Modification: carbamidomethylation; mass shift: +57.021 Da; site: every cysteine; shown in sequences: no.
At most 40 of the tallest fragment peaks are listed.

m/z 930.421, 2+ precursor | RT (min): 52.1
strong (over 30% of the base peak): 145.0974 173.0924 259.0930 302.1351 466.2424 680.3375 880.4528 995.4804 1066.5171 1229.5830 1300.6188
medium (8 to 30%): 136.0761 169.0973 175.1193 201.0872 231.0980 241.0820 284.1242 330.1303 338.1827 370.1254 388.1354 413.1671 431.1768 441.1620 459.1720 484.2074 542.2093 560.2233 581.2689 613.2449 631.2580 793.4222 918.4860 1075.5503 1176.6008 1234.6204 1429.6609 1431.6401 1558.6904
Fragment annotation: 136.0761: imm(Y), 145.0974: a2, 173.0924: b2, 175.1193: y1, 201.0872: int AE, 231.0980: int EE-CO, 241.0820: int EE-H2O, 259.0930: int EE, 284.1242: b3-H2O, 302.1351: b3, 330.1303: int AEE, 338.1827: y2, 370.1254: int EEE-H2O, 388.1354: int EEE, 413.1671: b4-H2O, 431.1768: b4, 459.1720: int AEEE, 466.2424: y3, 542.2093: b5-H2O, 560.2233: b5, 581.2689: y4, 613.2449: b6-H2O, 631.2580: b6, 680.3375: y5, 793.4222: y6, 880.4528: y7, 995.4804: y8, 1066.5171: y9, 1229.5830: y10, 1300.6188: y11, 1429.6609: y12
Candidates, best first: {"TAEEEAYADSIVDQYR": 0.99}
Elemental formula: C79H118N20O32 | Monoisotopic mass: 1858.8221 Da | Share of listed intensity explained: 89% | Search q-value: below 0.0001 | Measured neutral mass: 1858.827 Da | Order taken from the database: T1-A2

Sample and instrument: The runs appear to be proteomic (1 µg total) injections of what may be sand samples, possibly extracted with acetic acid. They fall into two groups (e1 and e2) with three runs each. The proteins were cleaved with trypsin. Tandem mass spectra were obtained by HCD.